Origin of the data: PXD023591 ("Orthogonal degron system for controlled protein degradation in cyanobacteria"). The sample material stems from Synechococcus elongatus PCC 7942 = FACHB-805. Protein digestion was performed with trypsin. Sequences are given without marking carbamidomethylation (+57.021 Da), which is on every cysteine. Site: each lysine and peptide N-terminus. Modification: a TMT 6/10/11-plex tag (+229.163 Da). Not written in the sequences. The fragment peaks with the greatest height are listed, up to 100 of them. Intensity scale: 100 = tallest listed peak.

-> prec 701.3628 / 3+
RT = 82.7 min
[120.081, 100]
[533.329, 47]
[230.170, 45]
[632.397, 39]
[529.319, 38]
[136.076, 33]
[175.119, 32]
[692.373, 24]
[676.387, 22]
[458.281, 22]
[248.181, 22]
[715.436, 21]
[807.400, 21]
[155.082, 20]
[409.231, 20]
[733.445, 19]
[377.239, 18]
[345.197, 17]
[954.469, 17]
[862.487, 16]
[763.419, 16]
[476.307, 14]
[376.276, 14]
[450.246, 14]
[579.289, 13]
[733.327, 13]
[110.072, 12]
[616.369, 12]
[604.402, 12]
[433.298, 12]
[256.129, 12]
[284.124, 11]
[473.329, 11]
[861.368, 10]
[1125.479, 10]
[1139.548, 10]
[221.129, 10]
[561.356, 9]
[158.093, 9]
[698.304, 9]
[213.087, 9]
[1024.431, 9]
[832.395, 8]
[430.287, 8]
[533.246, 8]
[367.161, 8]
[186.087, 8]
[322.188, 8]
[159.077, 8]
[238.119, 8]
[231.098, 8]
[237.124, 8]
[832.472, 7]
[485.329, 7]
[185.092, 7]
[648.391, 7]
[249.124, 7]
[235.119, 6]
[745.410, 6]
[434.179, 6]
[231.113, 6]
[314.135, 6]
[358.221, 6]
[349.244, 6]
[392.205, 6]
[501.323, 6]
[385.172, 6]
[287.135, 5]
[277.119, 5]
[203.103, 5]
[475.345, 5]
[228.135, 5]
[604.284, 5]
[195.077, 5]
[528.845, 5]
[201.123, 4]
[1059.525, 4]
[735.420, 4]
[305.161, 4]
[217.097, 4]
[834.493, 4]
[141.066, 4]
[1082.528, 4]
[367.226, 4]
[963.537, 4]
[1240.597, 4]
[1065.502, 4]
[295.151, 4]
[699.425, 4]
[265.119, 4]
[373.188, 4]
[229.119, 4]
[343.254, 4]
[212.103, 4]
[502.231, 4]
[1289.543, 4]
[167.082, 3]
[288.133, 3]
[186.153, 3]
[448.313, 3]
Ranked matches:
#1 FVGVTETGQFDLEQFR [very high]
PTMs: only the fixed ones | Elemental formula: C93[13C]4H145N22[15N]O29 | Monoisotopic mass: 2101.0683 Da | Precursor error: -0.8 ppm | Share of listed intensity explained: 45% | Cleavages seen: 15 of 15 | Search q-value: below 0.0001 | Protein match: cysteine desulfurase (Synpcc7942_1738, Q31MF1) | Residues: 148-163 | Residues whose order the peaks leave open: none
Annotated peaks: 120.081 = imm F, 158.093 = y1-NH3, 175.119 = y1, 230.170 = cleaved tag, 287.135 = internal TGQ, 305.161 = y2-NH3, 322.188 = y2, 349.244 = a1, 377.239 = b1, 448.313 = a2, 450.246 = y3, 476.307 = b2, 533.329 = b3, 579.289 = y4, 604.402 = a4, 632.397 = b4, 692.373 = y5, 715.436 = b5-H2O, 733.445 = b5, 807.400 = y6, 834.493 = a6, 862.487 = b6, 954.469 = y7, 963.537 = b7, 1065.502 = y8-NH3, 1082.528 = y8, 1139.548 = y9, 1240.597 = y10
Likely also present: DLAFSPGETFEATFSEPGTYTYYCEPHR (5+, m/z 701.12): 409.231 = y3, 458.281 = b2, 529.319 = b3, 676.387 = b4, 698.304 = y5, 763.419 = b5, 861.368 = y6, 1024.431 = y7, 1125.479 = y8